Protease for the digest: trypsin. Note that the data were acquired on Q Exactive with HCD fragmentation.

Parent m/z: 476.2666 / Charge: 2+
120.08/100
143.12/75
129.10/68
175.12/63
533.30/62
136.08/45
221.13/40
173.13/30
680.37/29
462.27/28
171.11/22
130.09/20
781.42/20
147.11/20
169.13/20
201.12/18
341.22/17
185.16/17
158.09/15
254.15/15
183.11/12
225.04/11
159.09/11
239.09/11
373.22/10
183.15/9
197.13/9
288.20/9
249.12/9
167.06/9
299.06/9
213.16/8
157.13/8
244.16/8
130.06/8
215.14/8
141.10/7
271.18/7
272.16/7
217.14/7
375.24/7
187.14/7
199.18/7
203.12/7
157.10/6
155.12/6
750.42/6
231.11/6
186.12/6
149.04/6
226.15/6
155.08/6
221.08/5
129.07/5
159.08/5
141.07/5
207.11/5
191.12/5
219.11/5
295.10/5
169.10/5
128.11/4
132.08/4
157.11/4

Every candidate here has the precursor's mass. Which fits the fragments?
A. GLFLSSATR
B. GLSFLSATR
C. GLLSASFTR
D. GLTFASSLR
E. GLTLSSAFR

Candidate D: GLTFASSLR. b and y ions matched in the spectrum: 3 for A, 3 for B, 3 for C, 9 for D and 5 for E.

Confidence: 99%
What each peak is:
mz,ion
120.08,Imm-F
141.07,internal-AS-18
143.12,a2
157.11,y1-18
158.09,y1-17
159.08,internal-AS
171.11,b2
173.13,internal-SL-28
175.12,y1
183.11,internal-SL-18
187.14,internal-LT-28
191.12,internal-FA-28
197.13,internal-LT-18
201.12,internal-SL
215.14,internal-LT
219.11,internal-FA
221.13,internal-TF-28
231.11,internal-TF-18
244.16,a3
249.12,internal-TF
254.15,b3-18
271.18,y2-17
272.16,b3
288.20,y2
375.24,y3
462.27,y4
533.30,y5
680.37,y6
781.42,y7